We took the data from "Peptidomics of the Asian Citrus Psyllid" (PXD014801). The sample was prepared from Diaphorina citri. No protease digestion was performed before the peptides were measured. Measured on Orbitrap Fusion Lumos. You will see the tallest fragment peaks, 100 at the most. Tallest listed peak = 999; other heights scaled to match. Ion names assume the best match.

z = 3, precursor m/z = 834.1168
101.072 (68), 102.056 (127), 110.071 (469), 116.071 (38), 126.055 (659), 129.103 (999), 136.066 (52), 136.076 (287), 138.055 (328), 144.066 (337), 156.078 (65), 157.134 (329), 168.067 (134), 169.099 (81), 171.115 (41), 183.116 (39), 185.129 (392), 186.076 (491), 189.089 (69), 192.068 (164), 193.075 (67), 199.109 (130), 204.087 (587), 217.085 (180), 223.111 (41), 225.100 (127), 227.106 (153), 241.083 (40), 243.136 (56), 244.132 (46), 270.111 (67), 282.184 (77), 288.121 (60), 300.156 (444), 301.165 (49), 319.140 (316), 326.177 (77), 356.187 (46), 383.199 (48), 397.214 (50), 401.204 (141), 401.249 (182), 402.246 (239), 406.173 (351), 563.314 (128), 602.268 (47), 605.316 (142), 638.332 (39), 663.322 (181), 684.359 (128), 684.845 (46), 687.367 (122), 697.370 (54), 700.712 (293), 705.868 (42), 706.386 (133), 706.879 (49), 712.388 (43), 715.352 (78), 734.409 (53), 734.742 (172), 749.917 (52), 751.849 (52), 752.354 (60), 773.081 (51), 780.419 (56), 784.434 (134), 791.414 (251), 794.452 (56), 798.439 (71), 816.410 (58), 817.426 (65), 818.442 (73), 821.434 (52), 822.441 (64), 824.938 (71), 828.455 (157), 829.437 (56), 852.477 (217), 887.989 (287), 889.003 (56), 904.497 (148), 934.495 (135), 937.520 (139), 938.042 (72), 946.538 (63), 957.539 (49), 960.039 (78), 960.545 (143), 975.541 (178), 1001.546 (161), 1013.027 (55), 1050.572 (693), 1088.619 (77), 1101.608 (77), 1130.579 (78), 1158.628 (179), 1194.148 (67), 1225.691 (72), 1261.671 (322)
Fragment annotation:
ion	m/z
immonium E	102.056
immonium H	110.071
immonium Y	136.076
a2+	157.134
b2+	185.129
ADT-H2O internal	270.111
ADT internal	288.121
b3+	300.156
y2+	319.140
b4-H2O+	383.199
PEVA internal	397.214
b4+	401.204
y3+	406.173
b13++	638.332
y6+	663.322
b14++	706.879
y21+++	734.409
y7+	791.414
precursor-NH3+++	828.455
y16++	852.477
y17++	887.989
y8+	904.497
y18++	937.520
y9-H2O+	957.539
y9+	975.541
y20++	1050.572
y10+	1088.619
y22++	1158.628
y23++	1194.148
y11+	1225.691
Leading candidate: LADTPEVAHAKAAHLALKSAVSHY - confident
Modified residues: none
Matched intensity: 39%
Source protein: RNA-binding protein 14-like (LOC103514029, A0A3Q0J847)
Position in protein: 182-205
Species: Diaphorina citri